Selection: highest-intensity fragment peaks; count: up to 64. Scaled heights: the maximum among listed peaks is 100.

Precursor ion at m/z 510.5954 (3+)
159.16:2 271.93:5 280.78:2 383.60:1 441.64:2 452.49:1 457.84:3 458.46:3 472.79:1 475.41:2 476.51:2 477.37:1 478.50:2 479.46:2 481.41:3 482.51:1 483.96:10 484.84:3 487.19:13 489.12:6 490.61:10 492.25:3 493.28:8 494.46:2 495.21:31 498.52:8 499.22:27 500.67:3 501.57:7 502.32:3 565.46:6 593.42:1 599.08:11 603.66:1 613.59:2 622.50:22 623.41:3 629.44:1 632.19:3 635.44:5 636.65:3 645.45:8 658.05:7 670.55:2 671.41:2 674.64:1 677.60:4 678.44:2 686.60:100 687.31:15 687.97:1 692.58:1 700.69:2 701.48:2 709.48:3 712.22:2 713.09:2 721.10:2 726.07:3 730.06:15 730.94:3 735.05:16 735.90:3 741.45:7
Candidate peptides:
  ASGANYSIHQEKPK: 0.99
Monoisotopic mass: 1528.7634 Da
Mass error: +0.6 ppm
Residues the ladder does not order: S7-K14
Ions assigned: 483.96 is y8^2 | 565.46 is y9^2 | 622.50 is y10^2 | 658.05 is y11^2 | 686.60 is y12^2 | 730.06 is y13^2 | 487.19 is y13^3 | 159.16 is b2

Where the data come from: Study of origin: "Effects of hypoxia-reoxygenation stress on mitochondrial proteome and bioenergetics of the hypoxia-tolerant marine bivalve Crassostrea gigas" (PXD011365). The sample is from Magallana gigas. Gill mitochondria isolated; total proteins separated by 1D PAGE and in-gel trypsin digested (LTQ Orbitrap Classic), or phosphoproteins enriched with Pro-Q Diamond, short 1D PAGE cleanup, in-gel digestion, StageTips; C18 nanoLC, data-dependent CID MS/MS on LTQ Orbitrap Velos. Sample conditions: material: gill mitochondria; extract: phosphoprotein-enriched mitochondrial proteins. The proteins had been digested by trypsin. Expect fragment mass errors of up to 0.5 m/z.